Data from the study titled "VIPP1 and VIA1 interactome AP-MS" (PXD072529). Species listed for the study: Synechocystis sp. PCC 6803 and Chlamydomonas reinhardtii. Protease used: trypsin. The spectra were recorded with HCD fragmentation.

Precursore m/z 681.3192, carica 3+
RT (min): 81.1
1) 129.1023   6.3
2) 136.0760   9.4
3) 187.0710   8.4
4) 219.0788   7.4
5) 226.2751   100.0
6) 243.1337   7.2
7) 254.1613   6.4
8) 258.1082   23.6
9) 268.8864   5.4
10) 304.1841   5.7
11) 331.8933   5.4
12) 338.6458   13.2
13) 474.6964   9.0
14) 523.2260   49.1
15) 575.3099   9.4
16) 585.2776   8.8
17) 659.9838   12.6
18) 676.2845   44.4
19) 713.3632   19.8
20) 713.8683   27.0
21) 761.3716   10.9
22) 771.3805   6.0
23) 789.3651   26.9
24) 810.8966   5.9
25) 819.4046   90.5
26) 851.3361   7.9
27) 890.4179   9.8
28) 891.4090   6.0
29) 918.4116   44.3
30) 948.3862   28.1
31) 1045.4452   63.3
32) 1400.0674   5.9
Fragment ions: {"136.0760": "Y immonium", "187.0710": "b2", "258.1082": "b3", "575.3099": "y9²⁺", "659.9838": "prec-CH4SO³⁺", "713.3632": "y11²⁺", "713.8683": "y11²⁺+i", "810.8966": "y13-NH3²⁺", "819.4046": "y13²⁺"}
Candidate peptides:
#1 ADAM(+15.99)PDFEW(+3.99)TGPLRPYR, probability 0.35
Observed mass: 2040.936 Da